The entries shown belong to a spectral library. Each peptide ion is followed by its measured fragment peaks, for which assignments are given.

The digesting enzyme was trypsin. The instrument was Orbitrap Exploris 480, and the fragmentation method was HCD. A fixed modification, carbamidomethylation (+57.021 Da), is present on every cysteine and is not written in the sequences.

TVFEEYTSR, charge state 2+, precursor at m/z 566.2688
173.129; 100 [a(2)+]
931.414; 80 [y(7)+]
120.081; 29 [imm. F]
655.305; 27 [y(5)+]
784.344; 25 [y(6)+]
201.123; 25 [b(2)+]
185.165; 19
526.262; 14 [y(4)+]
249.123; 12 [int FE-CO]
213.160; 11
920.476; 11
856.477; 9
277.118; 9 [int FE]
133.043; 8
129.102; 8
175.119; 8 [y(1)+]
799.493; 7
807.392; 7
678.349; 6
787.417; 5
591.316; 5
128.107; 4
785.337; 4
215.139; 4
187.144; 4
136.076; 4 [imm. Y]
817.467; 4
363.203; 4
766.337; 4 [y(6)-H2O+]
406.160; 4 [int FEE]
786.420; 3
614.350; 3
186.088; 3
637.298; 3 [y(5)-H2O+]
743.392; 3
171.149; 3
158.092; 3 [y(1)-NH3+]
346.166; 3
913.405; 3 [y(7)-H2O+]
147.113; 3
Est. probability: 99%